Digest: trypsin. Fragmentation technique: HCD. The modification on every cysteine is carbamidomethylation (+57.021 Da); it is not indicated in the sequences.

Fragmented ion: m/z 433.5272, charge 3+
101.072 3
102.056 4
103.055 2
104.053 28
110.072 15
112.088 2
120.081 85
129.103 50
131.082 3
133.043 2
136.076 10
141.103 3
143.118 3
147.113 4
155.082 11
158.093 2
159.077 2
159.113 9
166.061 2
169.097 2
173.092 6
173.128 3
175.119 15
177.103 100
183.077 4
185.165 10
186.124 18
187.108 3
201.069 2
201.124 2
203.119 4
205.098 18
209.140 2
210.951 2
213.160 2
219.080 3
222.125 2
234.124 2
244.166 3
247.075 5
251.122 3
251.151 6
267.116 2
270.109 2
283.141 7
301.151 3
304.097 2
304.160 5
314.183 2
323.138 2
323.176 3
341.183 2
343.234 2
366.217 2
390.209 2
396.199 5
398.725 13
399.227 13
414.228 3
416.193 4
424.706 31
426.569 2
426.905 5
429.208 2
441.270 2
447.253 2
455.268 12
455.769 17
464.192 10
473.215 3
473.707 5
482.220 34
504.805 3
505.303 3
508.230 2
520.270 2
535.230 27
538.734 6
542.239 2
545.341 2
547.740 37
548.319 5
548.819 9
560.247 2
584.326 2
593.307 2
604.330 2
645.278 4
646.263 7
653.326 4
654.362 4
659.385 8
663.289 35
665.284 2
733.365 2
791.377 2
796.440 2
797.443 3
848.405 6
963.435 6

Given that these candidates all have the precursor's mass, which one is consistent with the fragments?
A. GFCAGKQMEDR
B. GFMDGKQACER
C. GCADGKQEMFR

B; GFMDGKQACER.

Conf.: 99%
Fragment matches:
101.072: Q immonium
102.056: E immonium
104.053: M immonium
112.088: R-NH3 immonium
120.081: F immonium
133.043: C(cam) immonium
158.093: y1-NH3+
175.119: y1+
177.103: a2+
186.124: int GK
205.098: b2+
219.080: int MD-CO
247.075: int MD
301.151: int DGK
304.097: int MDG
304.160: y2+
314.183: int GKQ
396.199: y6++
416.193: y7-NH3++
424.706: y7++
429.208: int DGKQ
464.192: y3+
473.215: y8-H2O++
473.707: y8-NH3++
482.220: y8++
535.230: y4+
538.734: y9-H2O++
547.740: y9++
645.278: y5-H2O+
646.263: y5-NH3+
663.289: y5+
791.377: y6+
848.405: y7+
963.435: y8+